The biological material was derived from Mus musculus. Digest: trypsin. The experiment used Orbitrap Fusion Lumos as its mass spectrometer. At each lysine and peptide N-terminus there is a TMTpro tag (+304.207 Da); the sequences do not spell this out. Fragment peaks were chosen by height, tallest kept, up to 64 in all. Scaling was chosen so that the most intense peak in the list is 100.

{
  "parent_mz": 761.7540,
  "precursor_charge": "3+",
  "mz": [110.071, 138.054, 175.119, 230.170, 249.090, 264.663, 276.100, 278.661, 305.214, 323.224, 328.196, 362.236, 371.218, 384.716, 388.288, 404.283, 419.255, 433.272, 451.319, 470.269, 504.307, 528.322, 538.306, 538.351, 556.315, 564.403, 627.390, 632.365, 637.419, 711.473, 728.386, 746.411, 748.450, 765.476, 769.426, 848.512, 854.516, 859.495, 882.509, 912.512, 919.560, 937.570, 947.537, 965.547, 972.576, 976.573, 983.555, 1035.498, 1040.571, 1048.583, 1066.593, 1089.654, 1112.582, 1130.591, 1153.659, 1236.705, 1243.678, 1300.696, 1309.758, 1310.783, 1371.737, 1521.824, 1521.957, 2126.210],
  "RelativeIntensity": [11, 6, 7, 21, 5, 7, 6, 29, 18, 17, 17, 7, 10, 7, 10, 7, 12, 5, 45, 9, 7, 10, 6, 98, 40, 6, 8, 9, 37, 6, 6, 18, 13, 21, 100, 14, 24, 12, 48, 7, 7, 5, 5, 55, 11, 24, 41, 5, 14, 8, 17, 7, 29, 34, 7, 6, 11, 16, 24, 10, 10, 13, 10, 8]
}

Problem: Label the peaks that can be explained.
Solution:
ion	m/z
y1	451.32
y2	538.35
y3	637.42
y4	765.48
y5	912.51
y7	1040.57
y8	1153.66
b1	362.24
b2	419.26
b3	556.32
b3++	278.66
b4++	328.20
b5	769.43
b6	882.51
b7	983.56
b8	1130.59
b9	1243.68
b10	1300.70
b11	1371.74
y4-NH3	748.45
y5-CH4SO	848.51
y7-CH4SO	976.57
y8-CH4SO	1089.65
b3-H2O	538.31
b7-H2O	965.55
b8-CH4SO	1066.59
b8-H2O	1112.58
b10-CH4SO	1236.71
a3	528.32
a6	854.52
TM(+15.99) internal	249.09
M(+15.99)Q internal	276.10
imm. H	110.07
intact tag	305.21

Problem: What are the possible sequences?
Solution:
* GGHVNLTM(+15.99)LGAM(+15.99)QVSK, 0.99

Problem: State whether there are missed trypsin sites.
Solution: It has none.

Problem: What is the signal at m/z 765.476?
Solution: m/z 765.476 represents y4, namely the last 4 residues (QVSK), charge 1+.